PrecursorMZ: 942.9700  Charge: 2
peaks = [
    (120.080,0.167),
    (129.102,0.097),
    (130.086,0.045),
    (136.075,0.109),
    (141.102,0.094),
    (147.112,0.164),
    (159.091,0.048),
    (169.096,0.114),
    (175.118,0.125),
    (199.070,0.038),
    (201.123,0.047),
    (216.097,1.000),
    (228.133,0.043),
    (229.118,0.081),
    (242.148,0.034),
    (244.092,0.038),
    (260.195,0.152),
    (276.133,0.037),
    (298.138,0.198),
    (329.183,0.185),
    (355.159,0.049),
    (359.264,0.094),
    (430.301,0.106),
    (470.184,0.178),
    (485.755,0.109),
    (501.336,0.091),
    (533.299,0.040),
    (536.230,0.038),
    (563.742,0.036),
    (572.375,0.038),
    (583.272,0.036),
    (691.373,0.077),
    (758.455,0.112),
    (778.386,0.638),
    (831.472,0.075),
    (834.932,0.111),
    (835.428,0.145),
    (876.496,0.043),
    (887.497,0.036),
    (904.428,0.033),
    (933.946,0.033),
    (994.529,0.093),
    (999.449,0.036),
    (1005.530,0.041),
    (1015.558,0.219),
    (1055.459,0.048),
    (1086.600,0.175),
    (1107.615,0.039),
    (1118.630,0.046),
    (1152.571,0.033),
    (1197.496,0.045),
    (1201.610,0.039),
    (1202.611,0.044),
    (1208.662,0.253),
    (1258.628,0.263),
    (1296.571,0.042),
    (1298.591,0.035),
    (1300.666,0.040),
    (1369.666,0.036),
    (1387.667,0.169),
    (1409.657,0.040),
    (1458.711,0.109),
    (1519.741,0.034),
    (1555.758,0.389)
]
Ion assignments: 147.112: y1 +K, 260.195: y2 +L, 359.264: y3 +V, 430.301: y4 +A, 501.336: y5 +A, 572.375: y6 +A, 758.455: y7 +W, 887.497: y8 +E, 1015.558: y10 +GA, 1086.600: y11 +A, 1201.610: y12 +D, 1258.628: y13 +G, 1387.667: y14 +E, 1458.711: y15 +A, 1555.758: y16 +P, 778.386: y16^2, 834.932: y17^2 +L, 216.097: b2 +SQ, 329.183: b3 +L, 129.102: y1-H2O, 130.086: y1-NH3, 1369.666: y14-H2O, 199.070: b2-NH3, 933.946: p-NH3^2, 141.102: int PA-CO, 169.096: int PA, 242.148: int QL, 244.092: int GDA, 298.138: int PAE, 355.159: int PAEG, 470.184: int PAEGD, 159.091: imm W, 835.428: y17^2 isotope, 1202.611: y12 isotope
Leading candidate: SQLPAEGDAGAEWAAAVLK isolated at M+1
Estimated probability: 90%
Other candidates: n/a
Mods: none
Theoretical neutral mass: 1882.9425 Da
Backbone bonds with an ion: 16 of 18
From protein: Mediator of DNA damage checkpoint protein 1 (MDC1, Q14676)
Measured neutral mass: 1883.925 Da (M+1 peak)
Residues the ladder does not order: S1-Q2, G10-A11

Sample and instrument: Organism of origin: Homo sapiens. The sample: run type: fraction series; strain: HEK293; material: cells; dose: 1 mg peptide; fraction: 01. For digestion, trypsin was used. The data were collected using HCD fragmentation.